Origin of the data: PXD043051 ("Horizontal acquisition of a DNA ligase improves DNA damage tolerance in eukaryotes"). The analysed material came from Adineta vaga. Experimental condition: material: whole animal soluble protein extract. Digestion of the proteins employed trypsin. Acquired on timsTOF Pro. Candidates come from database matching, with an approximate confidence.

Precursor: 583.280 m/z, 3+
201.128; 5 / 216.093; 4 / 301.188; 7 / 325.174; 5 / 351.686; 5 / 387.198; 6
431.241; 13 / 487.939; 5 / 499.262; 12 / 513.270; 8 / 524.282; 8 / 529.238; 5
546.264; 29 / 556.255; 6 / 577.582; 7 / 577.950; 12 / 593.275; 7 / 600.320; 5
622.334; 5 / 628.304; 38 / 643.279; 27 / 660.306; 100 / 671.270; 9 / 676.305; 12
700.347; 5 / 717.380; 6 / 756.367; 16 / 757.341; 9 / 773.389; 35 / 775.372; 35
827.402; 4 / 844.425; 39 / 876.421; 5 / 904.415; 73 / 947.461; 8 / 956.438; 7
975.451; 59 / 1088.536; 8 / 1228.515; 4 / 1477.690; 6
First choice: DIRNEFEALNDQQR (0.90)
Mods: none; Theoretical neutral mass: 1746.8285 Da; Observed mass: 1746.818 Da; Residues the ladder does not order: D1-N4, D11-R14
Peaks accounted for:
546.264  y_4
660.306  y_5
773.389  y_6
387.198  y_6++
844.425  y_7
499.262  b_4
628.304  b_5
775.372  b_6
904.415  b_7
975.451  b_8
1088.536  b_9
529.238  y_4-NH3
643.279  y_5-NH3
756.367  y_6-NH3
827.402  y_7-NH3
956.438  y_8-NH3
593.275  b_10-NH3++
876.421  a_7
947.461  a_8